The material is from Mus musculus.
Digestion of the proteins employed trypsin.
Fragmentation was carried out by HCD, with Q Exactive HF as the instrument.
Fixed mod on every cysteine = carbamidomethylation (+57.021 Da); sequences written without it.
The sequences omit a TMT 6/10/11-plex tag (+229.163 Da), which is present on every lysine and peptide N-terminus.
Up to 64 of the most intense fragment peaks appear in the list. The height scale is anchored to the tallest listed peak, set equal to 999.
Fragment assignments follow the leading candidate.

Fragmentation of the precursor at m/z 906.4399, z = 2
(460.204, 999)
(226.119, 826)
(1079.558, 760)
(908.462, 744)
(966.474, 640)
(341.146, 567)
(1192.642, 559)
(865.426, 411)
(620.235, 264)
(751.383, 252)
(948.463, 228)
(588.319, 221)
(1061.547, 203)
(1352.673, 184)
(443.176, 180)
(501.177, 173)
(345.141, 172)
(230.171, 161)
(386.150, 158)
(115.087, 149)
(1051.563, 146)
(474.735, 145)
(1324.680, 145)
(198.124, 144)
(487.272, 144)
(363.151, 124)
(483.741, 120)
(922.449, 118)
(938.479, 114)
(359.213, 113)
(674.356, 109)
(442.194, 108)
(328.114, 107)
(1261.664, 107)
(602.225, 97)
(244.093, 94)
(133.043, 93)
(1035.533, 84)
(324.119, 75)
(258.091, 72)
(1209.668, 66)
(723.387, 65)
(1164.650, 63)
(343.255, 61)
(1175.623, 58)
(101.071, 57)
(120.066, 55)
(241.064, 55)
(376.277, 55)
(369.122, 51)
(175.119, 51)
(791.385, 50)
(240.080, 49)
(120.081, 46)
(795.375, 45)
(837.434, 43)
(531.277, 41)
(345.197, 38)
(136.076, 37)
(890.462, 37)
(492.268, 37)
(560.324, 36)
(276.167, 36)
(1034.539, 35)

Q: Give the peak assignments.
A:
  101.071 Imm-Q
  120.066 y1
  133.043 Imm-C(cam)
  136.076 Imm-Y
  198.124 int PQ-CO
  226.119 int PQ
  230.171 whole tag
  244.093 int QD
  258.091 int CP
  341.146 int PQD
  345.141 y3-H2O
  359.213 b1
  363.151 y3
  386.150 int CPQ
  442.194 y4-H2O
  443.176 y4-NH3
  460.204 y4
  487.272 b2
  501.177 int CPQD
  560.324 a3
  588.319 b3
  602.225 y5-H2O
  620.235 y5
  723.387 a4
  751.383 b4
  837.434 a5
  865.426 b5
  938.479 a6
  948.463 b6-H2O
  966.474 b6
  1051.563 a7
  1061.547 b7-H2O
  1079.558 b7
  1164.650 a8
  1175.623 b8-NH3
  1192.642 b8
  1324.680 a9
  1352.673 b9

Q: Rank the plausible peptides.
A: EQTYNTLLCPQDT
Confidence: high
Not ruled out: none in contention

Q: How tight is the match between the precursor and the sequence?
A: Expected m/z 906.4378; deviation +2.3 ppm.

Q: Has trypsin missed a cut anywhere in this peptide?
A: There are none.